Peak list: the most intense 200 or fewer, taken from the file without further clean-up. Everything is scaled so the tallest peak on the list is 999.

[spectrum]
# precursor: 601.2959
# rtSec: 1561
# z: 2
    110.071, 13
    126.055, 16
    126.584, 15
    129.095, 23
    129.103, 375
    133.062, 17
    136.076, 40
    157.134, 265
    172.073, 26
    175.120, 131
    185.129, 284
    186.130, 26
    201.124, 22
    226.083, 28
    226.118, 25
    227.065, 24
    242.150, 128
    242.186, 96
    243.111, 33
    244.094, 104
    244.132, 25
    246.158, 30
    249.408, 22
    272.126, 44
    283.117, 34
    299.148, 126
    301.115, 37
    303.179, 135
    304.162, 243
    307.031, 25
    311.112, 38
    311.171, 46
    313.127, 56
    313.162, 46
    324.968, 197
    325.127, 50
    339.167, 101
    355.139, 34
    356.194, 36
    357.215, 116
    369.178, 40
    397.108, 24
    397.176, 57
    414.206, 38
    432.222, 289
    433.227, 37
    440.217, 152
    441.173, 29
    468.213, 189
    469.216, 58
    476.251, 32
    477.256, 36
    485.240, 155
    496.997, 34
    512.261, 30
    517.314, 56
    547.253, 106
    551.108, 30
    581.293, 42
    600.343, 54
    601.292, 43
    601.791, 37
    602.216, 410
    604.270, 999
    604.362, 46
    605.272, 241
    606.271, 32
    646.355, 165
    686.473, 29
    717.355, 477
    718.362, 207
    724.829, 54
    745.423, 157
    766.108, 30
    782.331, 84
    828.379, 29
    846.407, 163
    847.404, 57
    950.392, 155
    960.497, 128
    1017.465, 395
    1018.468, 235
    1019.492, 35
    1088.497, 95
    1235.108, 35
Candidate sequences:
- LAGNELGDEGAR (prob. 0.99)
Mods: none
Molecular formula: C48H80N16O20
Calculated mass: 1200.5735 Da
Intensity explained: 58%
From protein: Ribonuclease inhibitor (RNH1, P13489)
Organism: Homo sapiens
Precursor neutral mass: 1200.577 Da
Residues the ladder does not order: none
Annotation:
604.27  y6+
717.36  y7+
1017.47  y10+
432.22  y4+
185.13  b2+
157.13  a2+
605.27  y6+ isotope
1018.47  y10+ isotope
718.36  y7+ isotope
468.21  b5-NH3+
846.41  y8+
485.24  b5+
303.18  y3+
175.12  y1+
242.15  b3+
547.25  y5+
244.09  int. NE
339.17  b4-NH3+
1088.50  y11+
469.22  b5-NH3+ isotope
847.40  y8+ isotope
601.29  p++
581.29  b6-NH3+
433.23  y4+ isotope
601.79  p++ isotope
301.12  int. GNE
356.19  b4+
243.11  int. AGN
606.27  y6+ 2nd isotope
246.16  y2+
226.08  int. NE-H2O
186.13  b2+ isotope
172.07  int. GN

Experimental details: Species sampled: Homo sapiens. The experiment used HCD for fragmentation.